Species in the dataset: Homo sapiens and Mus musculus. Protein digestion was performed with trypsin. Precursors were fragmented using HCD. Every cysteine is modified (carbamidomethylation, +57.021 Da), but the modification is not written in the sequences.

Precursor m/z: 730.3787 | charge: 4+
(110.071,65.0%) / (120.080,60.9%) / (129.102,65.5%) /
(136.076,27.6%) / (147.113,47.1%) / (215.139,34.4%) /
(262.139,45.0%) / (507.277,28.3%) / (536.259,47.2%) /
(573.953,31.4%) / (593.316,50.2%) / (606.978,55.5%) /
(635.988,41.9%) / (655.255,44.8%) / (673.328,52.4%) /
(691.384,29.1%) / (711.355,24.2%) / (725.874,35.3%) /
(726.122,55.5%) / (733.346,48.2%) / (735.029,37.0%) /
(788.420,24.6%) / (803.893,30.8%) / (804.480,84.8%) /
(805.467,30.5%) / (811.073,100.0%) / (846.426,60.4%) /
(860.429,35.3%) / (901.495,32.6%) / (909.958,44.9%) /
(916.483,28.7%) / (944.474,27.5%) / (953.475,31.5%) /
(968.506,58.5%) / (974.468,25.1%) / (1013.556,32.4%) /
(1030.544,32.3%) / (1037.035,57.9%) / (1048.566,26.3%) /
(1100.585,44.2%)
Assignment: RWENFIHSENRHLVSPEALDLLDK
Conf.: 0.99
Not ruled out: -
Calculated mass: 2917.4835 Da | Precursor mass error: +0.8 ppm | Explained intensity: 71% | Bonds covered: 13 of 23 | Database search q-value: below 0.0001 | Measured neutral mass: 2917.486 Da
Ion assignments:
811.073,b20³⁺
129.102,y1-H2O
110.071,immonium H
120.080,immonium F
846.426,b6
968.506,y17²⁺
1037.035,y18²⁺
606.978,b14³⁺
726.122,precursor-NH3⁴⁺
733.346,b5
536.259,b12³⁺
147.113,y1
262.139,y2
909.958,b14²⁺
1100.585,y10
635.988,b15³⁺
735.029,b18³⁺
860.429,b13²⁺
725.874,precursor-H2O⁴⁺
1013.556,y9
953.475,b15²⁺
573.953,b13³⁺
803.893,b12²⁺
916.483,y8
507.277,y9²⁺
944.474,b15-H2O²⁺
711.355,b17³⁺